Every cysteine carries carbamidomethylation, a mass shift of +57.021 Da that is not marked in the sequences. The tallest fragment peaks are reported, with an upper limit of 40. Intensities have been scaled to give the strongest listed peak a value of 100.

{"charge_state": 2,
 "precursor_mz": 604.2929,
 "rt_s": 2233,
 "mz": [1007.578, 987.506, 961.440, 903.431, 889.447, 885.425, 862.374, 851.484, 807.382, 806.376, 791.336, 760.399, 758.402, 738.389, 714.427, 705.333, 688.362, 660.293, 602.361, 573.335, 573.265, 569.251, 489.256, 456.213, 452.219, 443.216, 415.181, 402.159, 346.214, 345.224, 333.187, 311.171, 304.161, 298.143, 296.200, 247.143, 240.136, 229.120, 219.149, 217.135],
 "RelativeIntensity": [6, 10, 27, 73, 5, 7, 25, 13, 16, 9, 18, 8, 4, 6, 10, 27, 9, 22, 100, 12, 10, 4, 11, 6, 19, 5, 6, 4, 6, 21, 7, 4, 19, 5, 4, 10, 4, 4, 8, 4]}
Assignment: FVVAMSGPDER (prob. 99%)
PTMs: none
Molecular formula: C52H82N14O17S
Calculated monoisotopic mass: 1206.5703 Da
Intensity explained: 26%
Neutral mass: 1206.571 Da
Fragment matches: 219.149 (a2), 247.143 (b2), 304.161 (y2), 346.214 (b3), 402.159 (y3-NH3), 573.265 (y5), 660.293 (y6), 791.336 (y7), 862.374 (y8), 961.440 (y9)

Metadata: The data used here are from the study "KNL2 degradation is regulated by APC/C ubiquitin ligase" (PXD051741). Taxonomy: Arabidopsis thaliana. Sample details: extract: IgG bead affinity purification, in-gel tryptic digest. Proteolytic enzyme: trypsin. The measurements were made on maXis.